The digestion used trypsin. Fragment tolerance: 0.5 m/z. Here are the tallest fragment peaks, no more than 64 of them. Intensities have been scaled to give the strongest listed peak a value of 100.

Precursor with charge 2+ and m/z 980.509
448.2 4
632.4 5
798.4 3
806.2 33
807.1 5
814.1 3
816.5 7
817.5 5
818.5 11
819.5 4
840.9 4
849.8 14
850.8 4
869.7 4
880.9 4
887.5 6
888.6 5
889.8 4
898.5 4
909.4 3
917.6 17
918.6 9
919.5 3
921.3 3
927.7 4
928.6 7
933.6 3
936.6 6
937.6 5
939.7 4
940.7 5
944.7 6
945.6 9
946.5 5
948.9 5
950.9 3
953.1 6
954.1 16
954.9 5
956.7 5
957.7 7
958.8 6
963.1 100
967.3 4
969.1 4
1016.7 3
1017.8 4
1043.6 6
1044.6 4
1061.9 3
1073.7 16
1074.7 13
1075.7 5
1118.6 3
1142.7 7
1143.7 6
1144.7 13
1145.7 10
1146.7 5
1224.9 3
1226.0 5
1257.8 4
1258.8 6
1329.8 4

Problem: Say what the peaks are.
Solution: {"448.2": "y4", "632.4": "y6 +AL", "818.5": "y7 +W", "917.6": "y8 +V", "1016.7": "y9 +V", "1073.7": "y10 +G", "1144.7": "y11 +A", "1257.8": "y12 +L", "806.2": "y15++ +PQQ", "849.8": "y16++ +S", "816.5": "b7", "887.5": "b8 +A", "1043.6": "b10 +GV", "1142.7": "b11 +V", "798.4": "b7-H2O", "817.5": "b7 iso1", "819.5": "y7 iso1", "918.6": "y8 iso1", "1044.6": "b10 iso1", "1074.7": "y10 iso1", "1145.7": "y11 iso1"}

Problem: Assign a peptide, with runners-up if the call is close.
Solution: DFSPQQLAGVVWALAAMR [0.99]

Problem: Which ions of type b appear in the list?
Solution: b7, b8, b10 and b11.